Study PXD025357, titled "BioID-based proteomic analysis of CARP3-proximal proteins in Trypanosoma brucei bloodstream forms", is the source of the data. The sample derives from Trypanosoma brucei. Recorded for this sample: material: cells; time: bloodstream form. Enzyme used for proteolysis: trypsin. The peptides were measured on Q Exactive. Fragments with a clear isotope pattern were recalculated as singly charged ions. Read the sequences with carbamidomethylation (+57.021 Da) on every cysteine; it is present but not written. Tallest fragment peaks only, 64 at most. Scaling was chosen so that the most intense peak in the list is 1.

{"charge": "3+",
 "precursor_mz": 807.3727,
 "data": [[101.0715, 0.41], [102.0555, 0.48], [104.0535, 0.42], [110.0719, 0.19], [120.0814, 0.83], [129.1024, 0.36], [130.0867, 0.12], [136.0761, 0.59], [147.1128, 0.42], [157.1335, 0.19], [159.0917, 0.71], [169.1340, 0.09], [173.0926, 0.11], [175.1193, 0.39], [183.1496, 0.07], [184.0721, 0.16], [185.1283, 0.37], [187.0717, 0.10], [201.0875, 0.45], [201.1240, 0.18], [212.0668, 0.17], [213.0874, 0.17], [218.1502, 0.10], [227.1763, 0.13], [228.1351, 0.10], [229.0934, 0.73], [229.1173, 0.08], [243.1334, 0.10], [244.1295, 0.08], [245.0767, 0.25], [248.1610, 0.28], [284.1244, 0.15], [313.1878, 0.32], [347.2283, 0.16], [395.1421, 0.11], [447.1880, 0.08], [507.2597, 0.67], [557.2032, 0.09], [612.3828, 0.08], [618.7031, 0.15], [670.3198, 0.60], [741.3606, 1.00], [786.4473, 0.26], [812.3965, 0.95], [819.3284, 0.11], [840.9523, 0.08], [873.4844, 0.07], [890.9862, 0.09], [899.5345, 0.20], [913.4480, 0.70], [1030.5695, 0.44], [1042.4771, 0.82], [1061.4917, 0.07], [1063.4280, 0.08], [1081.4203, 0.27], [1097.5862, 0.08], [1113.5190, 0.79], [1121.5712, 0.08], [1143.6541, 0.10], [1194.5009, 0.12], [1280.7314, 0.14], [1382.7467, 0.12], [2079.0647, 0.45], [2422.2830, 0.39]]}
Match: EGMSTSMLDELLAETAAYCVTK
Certainty: 99%
Chemical formula: C101H166N24O38S3
Monoisotopic mass: 2419.0957 Da
Mass error: +0.2 ppm
Explained intensity: 59%
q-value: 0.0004
Source protein: Ribonucleoside-diphosphate reductase large subunit (RNR1, O15909)
Protein positions: 54-75
Protein's organism: Trypanosoma brucei
Neutral mass: 2419.096 Da
Order not fixed by the main ion series: E1-G2, M3-E10
Assignments:
a1+	102.0555
immonium M	104.0535
y1-H2O+	129.1024
y1-NH3+	130.0867
immonium Y	136.0761
y1+	147.1128
internal LA-CO	157.1335
internal TA	173.0926
internal LA	185.1283
b2+	187.0717
internal AE	201.0875
internal VT	201.1240
internal LL	227.1763
internal LD	229.1173
internal EL	243.1334
internal TAA	244.1295
internal DE	245.0767
y2+	248.1610
y3+	347.2283
internal SMLD	447.1880
y4+	507.2597
y5+	670.3198
y6+	741.3606
y7+	812.3965
b8-H2O+	819.3284
y8+	913.4480
y9+	1042.4771
b10+	1081.4203
y10+	1113.5190
b11+	1194.5009